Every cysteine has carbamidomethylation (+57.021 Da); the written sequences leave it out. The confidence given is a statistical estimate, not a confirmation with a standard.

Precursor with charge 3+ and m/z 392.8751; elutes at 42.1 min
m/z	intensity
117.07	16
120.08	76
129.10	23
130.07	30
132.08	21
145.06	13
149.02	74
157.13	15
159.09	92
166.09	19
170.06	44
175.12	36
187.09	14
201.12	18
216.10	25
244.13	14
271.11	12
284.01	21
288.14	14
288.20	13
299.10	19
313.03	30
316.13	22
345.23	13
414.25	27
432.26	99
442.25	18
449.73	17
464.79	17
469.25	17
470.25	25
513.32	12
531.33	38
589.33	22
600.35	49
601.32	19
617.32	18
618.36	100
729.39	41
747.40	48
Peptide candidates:
* SGVWESVSGLR, 0.99
Mods: none | Monoisotopic mass: 1175.5935 Da | Explained intensity: 52% | Bonds covered: 9 of 10 | Neutral mass: 1175.603 Da
Marked peaks: [(117.07, "a2"), (145.06, "b2"), (159.09, "immonium W"), (175.12, "y1"), (244.13, "b3"), (288.14, "int WE-CO"), (288.20, "y2"), (316.13, "int WE"), (345.23, "y3"), (414.25, "y4-H2O"), (432.26, "y4"), (513.32, "y5-H2O"), (531.33, "y5"), (600.35, "y6-H2O"), (618.36, "y6"), (729.39, "y7-H2O"), (747.40, "y7")]

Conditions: In terms of species, the sample is from Homo sapiens. The protease here was trypsin. Peptide fragmentation: HCD.